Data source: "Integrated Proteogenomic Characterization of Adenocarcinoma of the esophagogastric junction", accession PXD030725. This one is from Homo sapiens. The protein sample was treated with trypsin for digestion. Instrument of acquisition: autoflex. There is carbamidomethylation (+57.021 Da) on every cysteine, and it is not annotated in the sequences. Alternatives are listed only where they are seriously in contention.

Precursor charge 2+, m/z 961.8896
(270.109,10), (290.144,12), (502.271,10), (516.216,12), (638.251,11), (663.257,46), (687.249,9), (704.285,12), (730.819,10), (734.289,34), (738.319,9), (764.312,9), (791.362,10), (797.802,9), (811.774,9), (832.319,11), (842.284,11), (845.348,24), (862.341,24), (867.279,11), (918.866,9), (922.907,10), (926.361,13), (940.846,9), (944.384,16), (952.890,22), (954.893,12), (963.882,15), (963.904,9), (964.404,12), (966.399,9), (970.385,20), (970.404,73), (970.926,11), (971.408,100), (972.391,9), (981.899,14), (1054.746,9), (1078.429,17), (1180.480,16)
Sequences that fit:
#1 [Gln->pyro-Glu]-QLSSSSGNTDTQADEDER: 0.60
#2 something else: 0.40
Precursor neutral mass: 1921.765 Da
Assigned peaks: 638.251 y11-H2O²⁺, 663.257 y5, 734.289 y6, 797.802 y15-NH3²⁺, 845.348 b9, 862.341 y7, 952.890 precursor-H2O²⁺, 1078.429 y9